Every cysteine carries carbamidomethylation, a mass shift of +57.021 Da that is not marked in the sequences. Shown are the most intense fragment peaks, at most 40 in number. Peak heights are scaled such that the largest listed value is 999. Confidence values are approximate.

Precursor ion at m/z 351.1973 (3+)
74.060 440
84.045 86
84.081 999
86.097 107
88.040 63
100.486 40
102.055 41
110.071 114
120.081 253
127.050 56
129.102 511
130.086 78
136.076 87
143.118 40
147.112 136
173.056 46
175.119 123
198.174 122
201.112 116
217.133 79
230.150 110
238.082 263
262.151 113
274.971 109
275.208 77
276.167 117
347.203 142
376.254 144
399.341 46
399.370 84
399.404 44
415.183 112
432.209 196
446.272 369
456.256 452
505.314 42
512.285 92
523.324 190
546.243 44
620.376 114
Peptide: KTSDPFTKK
Chance of being right: 99%
Other candidates: none close
Precursor mass error: -0.8 ppm; Matched intensity: 54%; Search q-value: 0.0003; Protein match: Small ribosomal subunit protein eS1 (G4M051)
Peak identities: {"y(1)++": 74.060, "immonium K-NH3": 84.081, "immonium D": 88.040, "immonium F": 120.081, "y(1)-H2O": 129.102, "y(1)-NH3": 130.086, "y(1)": 147.112, "b(2)": 230.150, "y(2)": 275.208, "y(3)": 376.254, "b(4)-NH3": 415.183, "b(4)": 432.209, "y(4)-H2O": 505.314, "y(4)": 523.324, "y(5)": 620.376}

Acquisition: This one is from Schistosoma mansoni. Recorded for this sample: material: esophageal fragment; time: adult, 45 days after mouse infection. Enzyme: trypsin.